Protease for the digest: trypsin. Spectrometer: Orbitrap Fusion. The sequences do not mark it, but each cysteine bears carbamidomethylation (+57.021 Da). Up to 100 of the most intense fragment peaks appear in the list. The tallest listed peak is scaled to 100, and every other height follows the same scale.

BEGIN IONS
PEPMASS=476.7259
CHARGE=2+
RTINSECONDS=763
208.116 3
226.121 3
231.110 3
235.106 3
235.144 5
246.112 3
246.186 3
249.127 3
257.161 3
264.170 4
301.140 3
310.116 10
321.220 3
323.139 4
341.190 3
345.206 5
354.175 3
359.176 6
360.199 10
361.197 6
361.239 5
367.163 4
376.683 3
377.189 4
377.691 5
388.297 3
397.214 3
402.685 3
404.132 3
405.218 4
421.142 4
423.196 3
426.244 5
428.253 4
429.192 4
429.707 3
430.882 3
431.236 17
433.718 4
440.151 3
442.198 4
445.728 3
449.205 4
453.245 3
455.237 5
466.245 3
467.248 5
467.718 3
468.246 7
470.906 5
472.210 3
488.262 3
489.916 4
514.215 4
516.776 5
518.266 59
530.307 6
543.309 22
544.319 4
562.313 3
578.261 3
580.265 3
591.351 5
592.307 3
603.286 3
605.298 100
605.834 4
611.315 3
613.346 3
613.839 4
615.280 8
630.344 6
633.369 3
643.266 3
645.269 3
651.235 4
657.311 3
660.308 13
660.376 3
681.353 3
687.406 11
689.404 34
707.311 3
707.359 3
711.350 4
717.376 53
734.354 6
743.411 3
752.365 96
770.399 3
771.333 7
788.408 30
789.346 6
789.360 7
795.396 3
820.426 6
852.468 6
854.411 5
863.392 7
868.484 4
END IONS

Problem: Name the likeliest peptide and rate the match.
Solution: {"AEFSSANAR": 0.99}

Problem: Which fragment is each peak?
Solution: y3 at 360.199; y7^2+ at 376.683; y4 at 431.236; precursor-H2O^2+ at 467.718; y5 at 518.266; y6 at 605.298; y7-H2O at 734.354; y7 at 752.365; y8-H2O at 863.392
Probably co-isolated: YASSPEAVK (2+, m/z 476.24): b2 at 235.106; y5 at 543.309; y6 at 630.344; y7 at 717.376; y8 at 788.408